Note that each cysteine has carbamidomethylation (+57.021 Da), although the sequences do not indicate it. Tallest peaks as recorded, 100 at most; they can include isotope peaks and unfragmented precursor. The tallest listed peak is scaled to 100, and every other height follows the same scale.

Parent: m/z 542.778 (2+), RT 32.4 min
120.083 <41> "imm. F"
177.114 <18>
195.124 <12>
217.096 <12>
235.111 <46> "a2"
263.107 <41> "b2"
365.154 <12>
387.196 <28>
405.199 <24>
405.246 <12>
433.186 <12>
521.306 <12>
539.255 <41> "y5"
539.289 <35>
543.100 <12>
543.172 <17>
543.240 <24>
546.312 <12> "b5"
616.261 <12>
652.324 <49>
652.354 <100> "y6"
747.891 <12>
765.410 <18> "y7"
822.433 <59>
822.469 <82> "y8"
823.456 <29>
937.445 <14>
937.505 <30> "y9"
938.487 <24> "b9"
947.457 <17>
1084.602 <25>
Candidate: FDGILGMGFK
Estimated confidence: 99%
PTMs: none | Theoretical neutral mass: 1083.5423 Da | Explained intensity: 49% | Backbone bonds with an ion: 6 of 9

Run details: Organism: Opisthorchis viverrini. Vesicles from adult fluke culture medium purified by ultracentrifugation and an iodixanol gradient; trypsin shaving, sonication cargo release, Triton/SDS membrane solubilisation; in-gel digestion (5 slices); Eksigent nanoLC C18, TripleTOF 6600, positive mode, information-dependent acquisition. Experimental condition: material: 120k extracellular vesicles from adult worm excretory/secretory products; medium: RPMI 1640 with 1% glucose; extract: intravesicular cargo proteins (sonication release); fraction: gel slice 3. The peptides result from digestion with trypsin. Data were collected on TripleTOF 6600.